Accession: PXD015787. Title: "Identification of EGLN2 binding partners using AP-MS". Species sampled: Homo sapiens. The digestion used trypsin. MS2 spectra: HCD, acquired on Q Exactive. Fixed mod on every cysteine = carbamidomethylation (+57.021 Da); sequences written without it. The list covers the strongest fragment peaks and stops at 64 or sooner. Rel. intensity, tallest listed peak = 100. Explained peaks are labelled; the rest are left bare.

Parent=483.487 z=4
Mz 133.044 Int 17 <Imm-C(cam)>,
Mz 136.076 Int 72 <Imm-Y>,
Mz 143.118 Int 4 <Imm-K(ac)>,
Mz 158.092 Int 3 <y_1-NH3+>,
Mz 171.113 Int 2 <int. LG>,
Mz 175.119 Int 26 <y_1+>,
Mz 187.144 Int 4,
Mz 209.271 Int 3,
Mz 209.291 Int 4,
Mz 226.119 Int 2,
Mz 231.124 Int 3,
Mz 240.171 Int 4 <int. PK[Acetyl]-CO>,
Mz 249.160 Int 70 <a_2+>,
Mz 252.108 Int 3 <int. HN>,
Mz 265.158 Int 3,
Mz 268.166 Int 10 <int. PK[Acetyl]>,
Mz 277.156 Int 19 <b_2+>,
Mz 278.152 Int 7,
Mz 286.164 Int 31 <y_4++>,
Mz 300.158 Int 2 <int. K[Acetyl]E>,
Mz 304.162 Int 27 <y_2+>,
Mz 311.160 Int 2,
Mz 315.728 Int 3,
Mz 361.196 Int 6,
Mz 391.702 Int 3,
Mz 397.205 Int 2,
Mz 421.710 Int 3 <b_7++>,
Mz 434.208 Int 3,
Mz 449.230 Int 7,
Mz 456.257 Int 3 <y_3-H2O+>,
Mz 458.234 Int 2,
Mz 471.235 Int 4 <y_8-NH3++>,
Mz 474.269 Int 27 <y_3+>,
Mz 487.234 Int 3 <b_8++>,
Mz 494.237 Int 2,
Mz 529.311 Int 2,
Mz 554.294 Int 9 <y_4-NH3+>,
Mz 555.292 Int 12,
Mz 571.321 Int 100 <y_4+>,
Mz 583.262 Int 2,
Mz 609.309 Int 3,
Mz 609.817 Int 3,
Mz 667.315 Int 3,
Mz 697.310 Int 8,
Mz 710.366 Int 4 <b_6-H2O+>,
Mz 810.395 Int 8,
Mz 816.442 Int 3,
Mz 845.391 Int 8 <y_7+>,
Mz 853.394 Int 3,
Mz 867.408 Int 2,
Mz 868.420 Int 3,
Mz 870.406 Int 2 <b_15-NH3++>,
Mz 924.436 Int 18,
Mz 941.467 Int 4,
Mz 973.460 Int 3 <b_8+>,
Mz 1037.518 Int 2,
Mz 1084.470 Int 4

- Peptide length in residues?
  Residue count: 16.

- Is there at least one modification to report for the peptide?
  Yes. Modification entry: acetylation on K14.

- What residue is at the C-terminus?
  R (arginine).

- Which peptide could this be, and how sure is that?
  YIADKHNMLGGCPK[Acetyl]ER (confidence 0.90)

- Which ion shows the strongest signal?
  At m/z 571.321: y_4+, corresponding to the last 4 residues (PKER), charge 1+.

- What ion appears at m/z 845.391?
  At m/z 845.391 the ion is y_7+, which denotes the last 7 residues (GGCPKER), charge 1+.

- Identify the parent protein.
  Glutathione S-transferase class-mu 26 kDa isozyme (P08515, Schistosoma japonicum), residues 74 to 89.

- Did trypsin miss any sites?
  1, C-terminal to K5.